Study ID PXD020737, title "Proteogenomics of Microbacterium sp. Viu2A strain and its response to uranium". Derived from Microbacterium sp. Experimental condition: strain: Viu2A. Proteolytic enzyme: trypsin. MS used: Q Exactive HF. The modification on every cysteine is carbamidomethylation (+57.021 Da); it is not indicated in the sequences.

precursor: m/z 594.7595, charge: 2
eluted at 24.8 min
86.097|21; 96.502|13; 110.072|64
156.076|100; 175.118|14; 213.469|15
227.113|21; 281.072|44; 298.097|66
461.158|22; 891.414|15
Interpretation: CHYELSTAAH [90%]
Mods: only the fixed ones
Formula: C50H73N15O17S
Calculated monoisotopic mass: 1187.5030 Da
Error: +1.3 ppm
Matched intensity: 78%
Cleavages seen: 4 of 9
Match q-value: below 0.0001
Precursor neutral mass: 1187.504 Da
Fragment ions: L/I immonium at 86.097 | H immonium at 110.072 | y1 at 156.076 | y2 at 227.113 | b2 at 298.097 | b3 at 461.158 | y8 at 891.414